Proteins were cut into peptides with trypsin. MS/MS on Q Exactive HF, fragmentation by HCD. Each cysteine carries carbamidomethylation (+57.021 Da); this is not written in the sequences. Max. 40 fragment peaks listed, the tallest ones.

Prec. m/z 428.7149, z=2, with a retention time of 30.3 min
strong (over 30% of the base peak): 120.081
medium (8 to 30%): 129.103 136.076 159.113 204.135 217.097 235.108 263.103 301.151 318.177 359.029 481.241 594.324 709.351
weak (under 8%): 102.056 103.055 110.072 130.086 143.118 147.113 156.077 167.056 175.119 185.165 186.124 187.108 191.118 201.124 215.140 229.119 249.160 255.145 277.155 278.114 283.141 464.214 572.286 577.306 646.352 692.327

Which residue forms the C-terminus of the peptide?
Lysine, K.

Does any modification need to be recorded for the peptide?
No, there is none to report.

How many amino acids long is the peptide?
Residue count: 7.

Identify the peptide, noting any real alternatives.
FDIYNGK
Match confidence: confident, 99%

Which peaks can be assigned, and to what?
imm F = 120.081 | y1-H2O = 129.103 | y1-NH3 = 130.086 | imm Y = 136.076 | y1 = 147.113 | y2-H2O = 186.124 | y2-NH3 = 187.108 | DI-CO internal = 201.124 | y2 = 204.135 | DI internal = 229.119 | a2 = 235.108 | IY-CO internal = 249.160 | b2 = 263.103 | IY internal = 277.155 | YN internal = 278.114 | y3-NH3 = 301.151 | y3 = 318.177 | y4-NH3 = 464.214 | y4 = 481.241 | y5 = 594.324 | y6-NH3 = 692.327 | y6 = 709.351